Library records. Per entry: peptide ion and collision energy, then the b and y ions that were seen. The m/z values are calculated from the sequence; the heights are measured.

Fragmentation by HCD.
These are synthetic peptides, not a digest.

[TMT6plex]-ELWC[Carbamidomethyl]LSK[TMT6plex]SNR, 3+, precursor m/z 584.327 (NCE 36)
175.119(100) y1+
289.162(4) y2+
359.213(39) b1+
367.230(3) y4++
376.194(7) y3+
410.746(10) y5++
467.288(8) y6++
472.297(45) b2+
547.303(13) y7++
640.343(27) y8++
658.376(36) b3+
688.394(24) b7++
696.885(47) y9++
731.910(12) b8++
733.452(4) y4+
788.932(58) b9++
818.407(28) b4+
820.484(9) y5+
931.491(7) b5+
933.568(8) y6+
1018.523(5) b6+
1093.599(13) y7+
1279.678(5) y8+

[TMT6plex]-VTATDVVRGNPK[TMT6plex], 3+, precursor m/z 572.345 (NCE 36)
237.168(11) y2++
329.239(23) b1+
376.276(9) y1+
400.751(4) y5++
430.286(9) b2+
450.285(2) y6++
473.328(45) y2+
499.819(100) y7++
501.323(13) b3+
536.322(11) b8++
557.333(6) y8++
587.371(4) y3+
602.371(4) b4+
607.856(4) y9++
621.854(6) b10++
643.375(6) y10++
644.393(23) y4+
693.899(23) y11++
717.398(53) b5+
816.466(13) b6+
915.535(2) b7+

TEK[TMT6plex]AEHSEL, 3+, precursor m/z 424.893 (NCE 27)
132.102(20) y1+
231.098(32) b2+
294.681(30) b3++
463.251(7) b6++
485.235(8) y4+
506.767(21) b7++
521.790(100) y7++
571.288(39) b8++
586.311(23) y8++
685.315(20) y6+

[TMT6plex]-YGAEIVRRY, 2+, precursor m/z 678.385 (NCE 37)
338.182(24) y2+
393.234(15) b1+
450.255(11) b2+
509.798(11) b7++
521.292(15) b3+
587.848(100) b8++
650.335(70) b4+
706.436(11) y5+
763.419(46) b5+
862.487(28) b6+
963.537(15) y8+
1018.588(30) b7+

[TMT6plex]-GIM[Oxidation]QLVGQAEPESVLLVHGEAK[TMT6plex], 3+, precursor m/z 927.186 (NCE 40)
287.192(7) b1+
376.276(50) y1+
385.722(28) y5++
400.276(21) b2+
447.313(41) y2+
547.311(13) b3+
576.355(19) y3+
633.377(100) y4+
675.370(40) b4+
770.436(82) y5+
788.454(42) b5+
869.504(29) y6+
887.522(35) b6+
944.544(14) b7+
982.588(15) y7+
1072.602(15) b8+
1095.672(9) y8+
1143.639(12) b9+
1272.682(37) b10+
1281.773(3) y10+
1507.868(4) y12+

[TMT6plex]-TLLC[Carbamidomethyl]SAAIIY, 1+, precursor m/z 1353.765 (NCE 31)
331.218(8) b1+
444.302(16) b2+
557.386(22) b3+
717.417(20) b4+
804.449(25) b5+
875.486(48) b6+
946.523(100) b7+
1059.607(64) b8+
1172.691(24) b9+

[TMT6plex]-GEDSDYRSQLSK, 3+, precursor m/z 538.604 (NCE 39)
147.113(34) y1+
234.145(35) y2+
287.192(4) b1+
347.229(4) y3+
416.234(14) b2+
441.246(59) y7++
498.759(2) y8++
526.746(11) b7++
531.261(42) b3+
542.275(7) y9++
562.320(4) y5+
570.262(15) b8++
618.293(8) b4+
634.291(73) b9++
690.833(17) b10++
733.320(100) b5+
881.484(3) y7+
896.383(4) b6+

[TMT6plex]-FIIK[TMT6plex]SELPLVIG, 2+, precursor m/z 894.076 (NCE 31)
189.123(2) y2+
288.192(1) y3+
377.239(5) b1+
490.323(4) b2+
498.329(7) y5+
588.873(24) b6++
603.407(3) b3+
645.415(60) b7++
693.942(19) b8++
750.484(93) b9++
800.018(100) b10++
856.560(30) b11++
960.665(2) b4+
1176.739(6) b6+
1184.745(1) y9+
1289.823(12) b7+
1297.829(1) y10+
1499.960(2) b9+

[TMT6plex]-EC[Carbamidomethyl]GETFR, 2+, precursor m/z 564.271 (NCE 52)
175.119(100) y1+
322.187(16) y2+
359.213(44) b1+
423.235(19) y3+
519.243(30) b2+
552.278(2) y4+
576.265(41) b3+
609.299(4) y5+
705.307(36) b4+
769.330(8) y6+
806.355(3) b5+

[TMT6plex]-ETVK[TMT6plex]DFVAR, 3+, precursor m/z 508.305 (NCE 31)
175.119(27) y1+
246.156(1) y2+
359.213(6) b1+
458.797(6) b4++
460.260(4) b2+
482.793(2) y6++
492.293(39) y4+
516.310(100) b5++
532.327(4) y7++
559.329(3) b3+
582.851(14) y8++
589.845(43) b6++
607.320(3) y5+
639.379(46) b7++
674.897(52) b8++

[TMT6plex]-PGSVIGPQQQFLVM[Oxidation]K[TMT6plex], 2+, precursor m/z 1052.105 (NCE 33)
327.223(1) b1+
376.276(43) y1+
384.244(13) b2+
471.276(44) b3+
523.311(26) y2+
570.345(98) b4+
622.380(16) y3+
683.429(100) b5+
735.464(9) y4+
740.450(44) b6+
767.437(1) y11++
837.503(1) b7+
882.532(7) y5+
965.562(11) b8+
1010.591(5) y6+
1093.620(9) b9+
1138.649(2) y7+
1221.679(9) b10+
1363.760(5) y9+
1368.747(7) b11+
1420.782(13) y10+
1481.831(8) b12+
1533.866(4) y11+
1580.900(7) b13+

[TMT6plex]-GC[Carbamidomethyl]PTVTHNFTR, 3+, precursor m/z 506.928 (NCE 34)
175.119(21) y1+
276.167(8) y2+
287.192(5) b1+
337.672(47) y5++
388.196(28) y6++
423.235(31) y3+
437.730(3) y7++
447.222(100) b2+
491.753(8) b7++
536.780(4) y9++
537.278(89) y4+
548.774(9) b8++
622.308(4) b9++
645.323(68) b4+
674.337(76) y5+
744.391(39) b5+
775.385(72) y6+
845.439(27) b6+
874.453(16) y7+
975.501(13) y8+
1072.553(4) y9+

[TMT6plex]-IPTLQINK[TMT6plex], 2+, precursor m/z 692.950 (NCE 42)
343.254(100) b1+
376.276(36) y1+
440.307(2) b2+
490.319(60) y2+
541.355(12) b3+
603.403(43) y3+
654.439(8) b4+
731.461(29) y4+
782.497(14) b5+
844.545(13) y5+
945.593(11) y6+
1042.646(47) y7+